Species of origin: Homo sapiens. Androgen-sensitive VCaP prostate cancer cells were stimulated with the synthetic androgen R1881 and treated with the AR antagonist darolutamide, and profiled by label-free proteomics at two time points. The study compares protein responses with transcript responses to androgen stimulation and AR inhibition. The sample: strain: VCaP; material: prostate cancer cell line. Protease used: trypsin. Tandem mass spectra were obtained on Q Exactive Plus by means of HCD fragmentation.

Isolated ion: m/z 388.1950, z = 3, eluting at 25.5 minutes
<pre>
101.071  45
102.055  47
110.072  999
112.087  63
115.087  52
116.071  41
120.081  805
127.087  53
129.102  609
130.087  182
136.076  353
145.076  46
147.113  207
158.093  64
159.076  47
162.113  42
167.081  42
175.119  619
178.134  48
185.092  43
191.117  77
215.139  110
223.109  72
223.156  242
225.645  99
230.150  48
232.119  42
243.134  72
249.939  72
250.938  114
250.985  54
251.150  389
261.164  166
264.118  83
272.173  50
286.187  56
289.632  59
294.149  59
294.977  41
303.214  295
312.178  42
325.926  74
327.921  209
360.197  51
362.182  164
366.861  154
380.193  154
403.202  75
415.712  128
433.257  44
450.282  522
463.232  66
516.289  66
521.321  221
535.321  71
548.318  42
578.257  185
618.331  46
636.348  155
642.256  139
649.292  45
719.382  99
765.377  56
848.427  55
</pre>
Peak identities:
mz,ion
175.119,y1
303.214,y2
450.282,y3
225.645,y3 2+
521.321,y4
261.164,y4 2+
636.348,y5
251.150,b2
380.193,b3
264.118,b4 2+
642.256,b5
158.093,y1-NH3
286.187,y2-NH3
433.257,y3-NH3
618.331,y5-H2O
719.382,y6-CH4SO
765.377,y6-H2O
848.427,y7-CH4SO
362.182,b3-H2O
463.232,b4-CH4SO
578.257,b5-CH4SO
649.292,b6-CH4SO
223.156,a2
366.861,p-CH4SO 3+
215.139,internal-LE-CO
243.134,internal-LE
102.055,E immonium
110.072,H immonium
112.087,R-NH3 immonium
120.081,F immonium
What it could be: {"HLEM[Oxidation]DAFKR": "99%"}
Modified residues: oxidation on M4
Precursor error: +2.7 ppm
Bond coverage: 7 of 8
Source protein: Protein FAM83H (FAM83H, Q6ZRV2)
Protein's organism: Homo sapiens